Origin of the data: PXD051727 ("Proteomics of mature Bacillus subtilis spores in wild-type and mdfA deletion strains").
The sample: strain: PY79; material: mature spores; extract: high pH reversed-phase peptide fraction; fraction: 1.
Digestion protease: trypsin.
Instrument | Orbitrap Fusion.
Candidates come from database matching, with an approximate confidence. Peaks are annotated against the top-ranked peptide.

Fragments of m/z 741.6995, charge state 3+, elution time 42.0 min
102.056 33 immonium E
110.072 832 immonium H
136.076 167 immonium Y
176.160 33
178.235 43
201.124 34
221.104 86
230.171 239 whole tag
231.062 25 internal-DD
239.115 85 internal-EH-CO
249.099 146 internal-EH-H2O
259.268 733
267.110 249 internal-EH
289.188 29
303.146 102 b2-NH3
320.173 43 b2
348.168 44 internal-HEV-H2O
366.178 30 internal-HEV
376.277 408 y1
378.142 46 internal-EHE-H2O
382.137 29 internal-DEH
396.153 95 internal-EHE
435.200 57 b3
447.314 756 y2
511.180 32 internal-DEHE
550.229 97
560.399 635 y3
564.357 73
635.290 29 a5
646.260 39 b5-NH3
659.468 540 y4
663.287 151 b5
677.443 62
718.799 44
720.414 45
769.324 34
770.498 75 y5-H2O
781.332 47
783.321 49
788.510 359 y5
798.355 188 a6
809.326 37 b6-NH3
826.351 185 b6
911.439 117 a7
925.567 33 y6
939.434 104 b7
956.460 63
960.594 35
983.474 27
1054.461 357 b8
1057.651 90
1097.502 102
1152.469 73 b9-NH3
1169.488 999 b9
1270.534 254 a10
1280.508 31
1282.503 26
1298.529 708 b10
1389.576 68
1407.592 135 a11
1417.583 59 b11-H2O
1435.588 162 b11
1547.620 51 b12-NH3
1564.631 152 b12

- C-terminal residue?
  Lysine, i.e. K.

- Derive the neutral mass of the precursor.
  Take the m/z, subtract 1.00728, multiply what remains by 3, and you get 2222.077 Da.

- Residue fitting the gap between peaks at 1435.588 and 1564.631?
  Measured gap 129.043 versus residue mass 129.043: a match to glutamate (E).

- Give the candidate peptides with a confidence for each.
  #1 YRDNNYLDDEHEVIAK(+229.16) (99%)

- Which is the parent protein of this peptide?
  Spore coat protein E (cotE, P14016), residues 91 to 106.

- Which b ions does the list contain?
  b2, b3, b5, b6, b7, b8, b9, b10, b11 and b12.

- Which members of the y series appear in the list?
  y1, y2, y3, y4, y5 and y6.

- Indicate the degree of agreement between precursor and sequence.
  We calculate m/z 741.7008, so the error is -1.8 ppm.